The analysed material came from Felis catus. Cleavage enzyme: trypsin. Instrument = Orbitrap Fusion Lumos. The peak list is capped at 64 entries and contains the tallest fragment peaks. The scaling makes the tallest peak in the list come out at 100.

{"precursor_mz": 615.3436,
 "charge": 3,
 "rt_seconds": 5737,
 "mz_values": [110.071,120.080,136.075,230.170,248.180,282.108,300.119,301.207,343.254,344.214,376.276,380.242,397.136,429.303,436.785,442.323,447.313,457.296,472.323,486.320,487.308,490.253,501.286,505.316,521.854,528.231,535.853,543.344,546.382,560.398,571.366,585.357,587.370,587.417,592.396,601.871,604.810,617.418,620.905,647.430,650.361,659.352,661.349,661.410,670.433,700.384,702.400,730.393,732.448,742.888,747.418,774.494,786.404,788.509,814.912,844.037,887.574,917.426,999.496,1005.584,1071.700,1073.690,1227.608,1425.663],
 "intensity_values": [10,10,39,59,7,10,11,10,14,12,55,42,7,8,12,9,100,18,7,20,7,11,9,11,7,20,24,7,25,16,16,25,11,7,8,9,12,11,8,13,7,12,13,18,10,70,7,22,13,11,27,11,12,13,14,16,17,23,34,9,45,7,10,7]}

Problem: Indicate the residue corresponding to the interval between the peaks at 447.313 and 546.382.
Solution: The two peaks differ by 99.069; this matches valine (V), residue mass 99.068.

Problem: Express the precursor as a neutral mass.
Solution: The neutral mass is 1843.009 Da, from (m/z − 1.00728) × 3.

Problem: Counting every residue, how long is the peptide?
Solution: Number of residues: 13.

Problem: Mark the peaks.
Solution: 230.170 = whole tag, 282.108 = int(DPS-H2O), 300.119 = int(DPS), 344.214 = b1, 376.276 = y1, 429.303 = a2, 447.313 = y2, 457.296 = b2, 528.231 = int(PSDLD), 546.382 = y3, 585.357 = b3, 617.418 = y4, 700.384 = b4, 732.448 = y5, 999.496 = b7, 1227.608 = b9

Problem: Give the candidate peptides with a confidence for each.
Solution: [TMT6plex]-NIQDPSDLDAVAK[TMT6plex]
Est. probability: 99%
Competing matches: n/a

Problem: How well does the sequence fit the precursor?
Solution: Compared with the calculated m/z (615.3437), the error amounts to -0.2 ppm.